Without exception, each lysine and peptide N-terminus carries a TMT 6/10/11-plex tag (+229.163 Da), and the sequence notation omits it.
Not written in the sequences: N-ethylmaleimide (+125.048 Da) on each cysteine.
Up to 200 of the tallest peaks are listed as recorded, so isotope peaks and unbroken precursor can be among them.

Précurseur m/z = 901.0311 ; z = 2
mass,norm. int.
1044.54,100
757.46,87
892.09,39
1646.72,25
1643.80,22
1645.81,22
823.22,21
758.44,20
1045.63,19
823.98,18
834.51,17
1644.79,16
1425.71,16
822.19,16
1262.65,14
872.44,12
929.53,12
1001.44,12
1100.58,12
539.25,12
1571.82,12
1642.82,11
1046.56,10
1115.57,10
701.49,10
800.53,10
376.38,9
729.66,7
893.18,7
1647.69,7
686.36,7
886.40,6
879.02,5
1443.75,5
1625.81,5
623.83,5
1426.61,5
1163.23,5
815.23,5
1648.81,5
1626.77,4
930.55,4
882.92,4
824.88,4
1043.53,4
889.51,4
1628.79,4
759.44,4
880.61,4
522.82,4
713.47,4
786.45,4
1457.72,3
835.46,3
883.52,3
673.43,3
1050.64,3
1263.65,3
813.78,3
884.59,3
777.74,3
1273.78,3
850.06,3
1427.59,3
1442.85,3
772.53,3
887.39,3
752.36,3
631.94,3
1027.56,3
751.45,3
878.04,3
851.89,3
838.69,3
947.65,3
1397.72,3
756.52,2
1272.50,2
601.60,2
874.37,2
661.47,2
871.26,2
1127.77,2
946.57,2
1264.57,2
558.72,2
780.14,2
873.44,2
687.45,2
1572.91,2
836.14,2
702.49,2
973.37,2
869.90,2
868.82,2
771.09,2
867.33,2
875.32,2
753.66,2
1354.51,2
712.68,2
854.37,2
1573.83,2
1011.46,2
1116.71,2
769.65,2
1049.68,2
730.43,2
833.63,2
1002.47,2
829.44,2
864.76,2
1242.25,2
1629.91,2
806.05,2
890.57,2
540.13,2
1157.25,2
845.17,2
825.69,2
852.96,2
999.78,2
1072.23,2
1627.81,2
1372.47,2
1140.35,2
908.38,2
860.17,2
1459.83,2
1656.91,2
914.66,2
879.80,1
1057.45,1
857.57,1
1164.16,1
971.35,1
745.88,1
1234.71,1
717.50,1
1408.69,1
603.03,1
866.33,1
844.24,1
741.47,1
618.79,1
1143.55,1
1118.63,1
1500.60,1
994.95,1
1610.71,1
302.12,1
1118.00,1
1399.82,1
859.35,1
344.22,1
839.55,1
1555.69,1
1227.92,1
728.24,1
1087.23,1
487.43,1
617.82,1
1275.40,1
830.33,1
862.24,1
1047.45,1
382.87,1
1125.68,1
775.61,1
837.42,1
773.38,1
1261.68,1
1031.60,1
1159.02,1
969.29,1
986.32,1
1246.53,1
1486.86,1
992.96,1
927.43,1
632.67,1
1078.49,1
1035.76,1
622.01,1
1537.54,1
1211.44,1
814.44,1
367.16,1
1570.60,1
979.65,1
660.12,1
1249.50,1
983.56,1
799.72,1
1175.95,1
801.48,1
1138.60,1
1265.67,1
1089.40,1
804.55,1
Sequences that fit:
  NKVEDAFYK (99%)
Mods: only the fixed ones
Molecular formula: C75[13C]12H136N15[15N]3O22
Monoisotopic mass: 1800.0390 Da
Share of listed intensity explained: 46%
Source protein: Mitochondrial transcription rescue factor 1 (Mtres1, Q9CQF4)
Position in protein: 157-165
Protein's organism: Mus musculus
Interpreted peaks:
* 376.38 = y1
* 539.25 = y2
* 540.13 = y2 isotope
* 673.43 = a2
* 686.36 = y3
* 687.45 = y3 isotope
* 701.49 = b2
* 702.49 = b2 isotope
* 757.46 = y4
* 758.44 = y4 isotope
* 772.53 = a3
* 800.53 = b3
* 801.48 = b3 isotope
* 872.44 = y5
* 873.44 = y5 isotope
* 892.09 = parent-H2O²⁺
* 929.53 = b4
* 930.55 = b4 isotope
* 1001.44 = y6
* 1002.47 = y6 isotope
* 1027.56 = b5-NH3
* 1044.54 = b5
* 1045.63 = b5 isotope
* 1100.58 = y7
* 1115.57 = b6
* 1116.71 = b6 isotope
* 1262.65 = b7
* 1263.65 = b7 isotope
* 1397.72 = a8
* 1425.71 = b8
* 1426.61 = b8 isotope
* 1457.72 = y8

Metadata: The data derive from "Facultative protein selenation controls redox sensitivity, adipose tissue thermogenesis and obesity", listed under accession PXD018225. The sample originates from Mus musculus. Digest: trypsin. The spectra come from LTQ Orbitrap Velos, and fragmentation was by CID. Fragment tolerance: 0.5 m/z.